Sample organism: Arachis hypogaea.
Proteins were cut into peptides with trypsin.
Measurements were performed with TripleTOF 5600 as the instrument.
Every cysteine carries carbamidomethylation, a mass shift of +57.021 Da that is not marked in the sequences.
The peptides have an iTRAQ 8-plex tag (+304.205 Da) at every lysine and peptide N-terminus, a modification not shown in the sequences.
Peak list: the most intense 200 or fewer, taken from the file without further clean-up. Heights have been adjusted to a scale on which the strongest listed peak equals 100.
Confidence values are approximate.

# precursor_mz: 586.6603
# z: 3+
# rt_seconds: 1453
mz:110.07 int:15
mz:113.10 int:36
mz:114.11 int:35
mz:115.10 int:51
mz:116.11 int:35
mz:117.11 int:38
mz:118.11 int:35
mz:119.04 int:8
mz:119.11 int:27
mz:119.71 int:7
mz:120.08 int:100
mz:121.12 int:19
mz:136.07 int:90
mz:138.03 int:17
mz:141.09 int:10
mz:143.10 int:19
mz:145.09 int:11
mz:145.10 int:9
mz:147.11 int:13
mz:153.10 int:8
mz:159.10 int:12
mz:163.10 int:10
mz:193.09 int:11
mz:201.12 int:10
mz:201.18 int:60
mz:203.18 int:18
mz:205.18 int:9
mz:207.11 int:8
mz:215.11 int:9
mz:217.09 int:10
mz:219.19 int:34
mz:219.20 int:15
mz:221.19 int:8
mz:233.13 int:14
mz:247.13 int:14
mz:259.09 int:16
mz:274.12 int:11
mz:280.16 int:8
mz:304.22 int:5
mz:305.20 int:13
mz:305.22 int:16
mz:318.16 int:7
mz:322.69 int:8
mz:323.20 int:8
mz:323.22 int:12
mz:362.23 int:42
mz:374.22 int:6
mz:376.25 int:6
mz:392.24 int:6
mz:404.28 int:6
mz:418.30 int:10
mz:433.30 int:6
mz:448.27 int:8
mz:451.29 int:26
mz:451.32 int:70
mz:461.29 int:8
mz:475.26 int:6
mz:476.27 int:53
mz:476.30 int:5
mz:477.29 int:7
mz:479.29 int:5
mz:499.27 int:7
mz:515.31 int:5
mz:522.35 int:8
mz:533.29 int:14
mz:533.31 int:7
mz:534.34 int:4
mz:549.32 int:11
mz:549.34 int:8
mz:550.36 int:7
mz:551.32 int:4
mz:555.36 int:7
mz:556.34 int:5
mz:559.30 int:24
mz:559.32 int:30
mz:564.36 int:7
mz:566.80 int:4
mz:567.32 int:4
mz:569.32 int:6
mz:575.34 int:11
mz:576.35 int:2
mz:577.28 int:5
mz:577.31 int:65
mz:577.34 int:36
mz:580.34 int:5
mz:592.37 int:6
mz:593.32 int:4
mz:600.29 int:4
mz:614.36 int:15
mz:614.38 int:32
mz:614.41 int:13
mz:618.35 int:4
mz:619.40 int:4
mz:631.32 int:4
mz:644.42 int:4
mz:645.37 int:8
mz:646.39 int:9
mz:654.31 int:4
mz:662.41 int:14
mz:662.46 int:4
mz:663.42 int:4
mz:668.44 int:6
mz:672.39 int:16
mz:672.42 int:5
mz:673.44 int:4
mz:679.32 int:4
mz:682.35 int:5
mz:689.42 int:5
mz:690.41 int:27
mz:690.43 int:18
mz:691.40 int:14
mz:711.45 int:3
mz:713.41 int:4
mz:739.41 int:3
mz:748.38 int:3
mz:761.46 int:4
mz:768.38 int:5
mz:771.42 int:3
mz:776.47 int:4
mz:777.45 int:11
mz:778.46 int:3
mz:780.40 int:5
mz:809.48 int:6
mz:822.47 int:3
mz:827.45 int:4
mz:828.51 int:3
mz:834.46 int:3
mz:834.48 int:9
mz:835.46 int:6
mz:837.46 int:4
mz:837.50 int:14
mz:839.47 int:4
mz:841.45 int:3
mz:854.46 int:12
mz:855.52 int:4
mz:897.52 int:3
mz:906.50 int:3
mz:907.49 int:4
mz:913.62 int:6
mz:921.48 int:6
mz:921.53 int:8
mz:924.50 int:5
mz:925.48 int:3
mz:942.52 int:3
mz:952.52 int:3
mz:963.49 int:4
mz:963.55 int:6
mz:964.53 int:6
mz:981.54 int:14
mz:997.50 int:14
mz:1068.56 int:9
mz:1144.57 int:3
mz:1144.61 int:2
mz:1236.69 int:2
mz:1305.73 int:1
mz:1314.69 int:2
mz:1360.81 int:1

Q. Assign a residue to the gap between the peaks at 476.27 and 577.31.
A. Subtraction gives 101.04, which matches the residue mass of threonine (T) (101.05).

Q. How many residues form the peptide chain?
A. It contains 10 residues.

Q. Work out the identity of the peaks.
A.
* 113.10 = reporter ion
* 114.11 = reporter ion
* 115.10 = reporter ion
* 116.11 = reporter ion
* 117.11 = reporter ion
* 118.11 = reporter ion
* 119.11 = reporter ion
* 121.12 = reporter ion
* 362.23 = b1
* 451.32 = y1
* 476.27 = b2
* 549.32 = a3
* 559.32 = b3-H2O
* 577.31 = b3
* 614.38 = y2
* 662.41 = a4
* 672.39 = b4-H2O
* 690.41 = b4
* 777.45 = y3
* 809.48 = a5
* 834.46 = y4
* 837.46 = b5
* 906.50 = b6-H2O
* 907.49 = b6-NH3
* 924.50 = b6
* 981.54 = b7
* 1068.56 = y6
* 1144.57 = b8

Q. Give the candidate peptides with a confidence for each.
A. GNTLFSGYYK (firm, 99%)

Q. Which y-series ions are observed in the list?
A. y1, y2, y3, y4 and y6.

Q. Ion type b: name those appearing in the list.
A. b1, b2, b3, b4, b5, b6, b7 and b8.

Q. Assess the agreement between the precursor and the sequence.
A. Taking 586.6609 as the calculated m/z, the error equals -1.1 ppm.